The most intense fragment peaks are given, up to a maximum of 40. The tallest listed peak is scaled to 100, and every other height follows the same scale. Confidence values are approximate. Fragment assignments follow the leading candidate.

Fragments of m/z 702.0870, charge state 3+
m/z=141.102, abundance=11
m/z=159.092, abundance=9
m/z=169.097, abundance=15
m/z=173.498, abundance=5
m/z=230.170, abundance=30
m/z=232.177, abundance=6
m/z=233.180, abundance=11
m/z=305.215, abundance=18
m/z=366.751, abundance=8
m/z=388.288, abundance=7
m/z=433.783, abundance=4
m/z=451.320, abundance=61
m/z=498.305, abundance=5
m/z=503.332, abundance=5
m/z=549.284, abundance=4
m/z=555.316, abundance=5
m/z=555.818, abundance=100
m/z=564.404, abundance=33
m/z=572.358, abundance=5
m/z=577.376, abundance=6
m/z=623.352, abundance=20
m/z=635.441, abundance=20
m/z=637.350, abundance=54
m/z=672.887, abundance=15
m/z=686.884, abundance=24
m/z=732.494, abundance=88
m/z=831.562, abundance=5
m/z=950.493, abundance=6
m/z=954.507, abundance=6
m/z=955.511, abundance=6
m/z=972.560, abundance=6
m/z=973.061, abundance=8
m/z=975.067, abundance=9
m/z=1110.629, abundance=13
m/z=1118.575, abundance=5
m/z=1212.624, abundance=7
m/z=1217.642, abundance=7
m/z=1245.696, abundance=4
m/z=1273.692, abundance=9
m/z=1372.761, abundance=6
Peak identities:
y1 +K(+304.21) 451.320
y2 +L 564.404
y3 +A 635.441
y4 +P 732.494
y4^2 366.751
y5 +V 831.562
b2^2 +(+304.21)-K(+304.21)E 433.783
b3^2 +E 498.305
b4 +D 1110.629
b4^2 555.818
b5 +Y 1273.692
b5^2 637.350
b6 +V 1372.761
b6^2 686.884
a5 1245.696
int(PA-28) 141.102
int(PA) 169.097
cleaved tag 305.215
Likeliest peptide: (+304.21)-K(+304.21)EEDYVPALK(+304.21)
Match confidence: 99%
Close rivals: n/a
Mods: a TMTpro tag on the N-terminus, a TMTpro tag on K1 and a TMTpro tag on K10
Elemental formula: C78[13C]21H161N15[15N]6O27
Theoretical neutral mass: 2103.2397 Da
Precursor mass error: -0.3 ppm
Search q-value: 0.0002
Order not fixed by the main ion series: K1-E2

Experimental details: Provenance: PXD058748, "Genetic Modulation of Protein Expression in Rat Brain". Sample species: Rattus norvegicus. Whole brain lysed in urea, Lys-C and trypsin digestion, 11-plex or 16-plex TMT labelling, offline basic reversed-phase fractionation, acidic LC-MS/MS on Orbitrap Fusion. Conditions of this sample: material: whole brain. Cleaved with trypsin. Setup: Orbitrap Fusion, HCD.